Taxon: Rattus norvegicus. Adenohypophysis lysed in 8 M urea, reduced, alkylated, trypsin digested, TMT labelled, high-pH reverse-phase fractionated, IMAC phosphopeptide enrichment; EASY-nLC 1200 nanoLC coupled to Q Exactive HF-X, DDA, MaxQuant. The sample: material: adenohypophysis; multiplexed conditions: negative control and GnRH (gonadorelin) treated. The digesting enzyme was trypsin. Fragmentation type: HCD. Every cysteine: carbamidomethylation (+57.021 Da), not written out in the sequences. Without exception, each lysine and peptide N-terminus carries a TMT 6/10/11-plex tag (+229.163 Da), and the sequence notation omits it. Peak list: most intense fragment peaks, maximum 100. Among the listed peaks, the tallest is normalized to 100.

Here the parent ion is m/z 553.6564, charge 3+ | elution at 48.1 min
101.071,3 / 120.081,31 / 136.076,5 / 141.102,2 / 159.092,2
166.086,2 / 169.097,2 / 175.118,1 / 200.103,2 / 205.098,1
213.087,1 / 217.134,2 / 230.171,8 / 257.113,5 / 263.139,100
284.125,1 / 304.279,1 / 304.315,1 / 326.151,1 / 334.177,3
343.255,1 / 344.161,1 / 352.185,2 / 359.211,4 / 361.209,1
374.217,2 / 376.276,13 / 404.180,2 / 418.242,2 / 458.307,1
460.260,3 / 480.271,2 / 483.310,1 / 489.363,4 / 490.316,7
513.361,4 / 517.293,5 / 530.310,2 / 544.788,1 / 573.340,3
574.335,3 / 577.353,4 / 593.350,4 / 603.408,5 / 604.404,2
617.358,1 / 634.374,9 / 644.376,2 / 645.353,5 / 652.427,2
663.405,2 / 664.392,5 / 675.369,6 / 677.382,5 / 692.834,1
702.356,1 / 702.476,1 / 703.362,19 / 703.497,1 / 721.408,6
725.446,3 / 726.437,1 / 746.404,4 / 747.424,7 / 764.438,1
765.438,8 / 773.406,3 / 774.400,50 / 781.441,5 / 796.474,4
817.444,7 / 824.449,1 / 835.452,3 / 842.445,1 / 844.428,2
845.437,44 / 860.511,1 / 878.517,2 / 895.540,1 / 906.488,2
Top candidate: STVFTIFGSNK
Estimated confidence: very high
Bond coverage: 8 of 10
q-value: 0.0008
Species: Rattus norvegicus
Residues the ladder does not order: S1-T2, V3-F4
Peak annotations:
120.081: imm(F)
230.171: whole tag
376.276: y1
418.242: b2
490.316: y2
577.353: y3
634.374: y4
664.392: b4
747.424: b5-H2O
765.438: b5
781.441: y5
860.511: b6-H2O
878.517: b6
Another precursor seems to contribute: LGIPDAVNYIK [z=3] - y2 489.363, b3 513.361, y3 652.427, b6 796.474, b7 895.540